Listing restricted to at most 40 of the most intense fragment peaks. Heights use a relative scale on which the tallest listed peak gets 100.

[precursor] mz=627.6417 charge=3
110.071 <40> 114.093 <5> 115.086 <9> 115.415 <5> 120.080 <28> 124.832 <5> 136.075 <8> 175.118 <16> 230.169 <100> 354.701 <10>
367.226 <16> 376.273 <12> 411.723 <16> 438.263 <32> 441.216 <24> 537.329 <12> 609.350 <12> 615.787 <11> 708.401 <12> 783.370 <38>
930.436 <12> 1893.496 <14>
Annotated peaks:
mz,ion
175.12,y1 +R
441.22,y3 +HE
783.37,y7
930.44,y8 +F
367.23,b1 +(tmt)-H
438.26,b2 +A
537.33,b3 +V
708.40,b5 +GN
354.70,b5^2
411.72,b6^2 +N
110.07,imm H
120.08,imm F
230.17,tag ion
ID: (tmt)-HAVGNNEFGAVDHER (confidence 99%)
Chemical formula: C77[13C]4H122N25[15N]O26
Calculated mass: 1879.9128 Da
Error: -5.1 ppm
Bond coverage: 9 of 14
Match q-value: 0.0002
Order not fixed by the main ion series: G4-N5, G9-D12, H13-E14

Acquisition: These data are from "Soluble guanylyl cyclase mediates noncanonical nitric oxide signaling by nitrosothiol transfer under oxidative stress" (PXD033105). Organisms in this study: Mus musculus and Rattus norvegicus. The peptides result from digestion with trypsin. The measurements were made on Q Exactive HF.